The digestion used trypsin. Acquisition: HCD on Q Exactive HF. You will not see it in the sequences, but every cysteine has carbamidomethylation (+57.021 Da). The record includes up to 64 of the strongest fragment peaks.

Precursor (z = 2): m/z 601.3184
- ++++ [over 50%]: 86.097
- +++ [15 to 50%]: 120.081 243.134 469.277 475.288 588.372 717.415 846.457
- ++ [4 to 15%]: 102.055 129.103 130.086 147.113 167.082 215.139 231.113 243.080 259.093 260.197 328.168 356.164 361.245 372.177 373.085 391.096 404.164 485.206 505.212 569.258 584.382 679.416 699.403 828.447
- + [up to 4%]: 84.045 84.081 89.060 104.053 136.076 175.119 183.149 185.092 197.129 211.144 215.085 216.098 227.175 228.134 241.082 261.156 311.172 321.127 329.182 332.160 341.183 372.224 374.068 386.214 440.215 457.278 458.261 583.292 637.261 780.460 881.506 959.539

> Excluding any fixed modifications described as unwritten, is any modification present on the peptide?
Yes, modified as follows: acetylation on the N-terminus.

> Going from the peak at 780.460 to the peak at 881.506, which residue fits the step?
The observed gap, 101.046, agrees with the residue mass of threonine (T), 101.048.

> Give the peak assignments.
147.113 = y1; 372.224 = y3; 469.277 = y4; 679.416 = y6; 780.460 = y7; 881.506 = y8; 321.127 = b2; 129.103 = y1-H2O; 130.086 = y1-NH3; 404.164 = b3-H2O; 505.212 = b4-H2O; 84.045 = immonium Q-NH3; 84.081 = immonium K-NH3; 86.097 = immonium L/I; 104.053 = immonium M; 120.081 = immonium F

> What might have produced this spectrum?
(+42.01)-MFTTPLPPQK
Chance of being right: 99%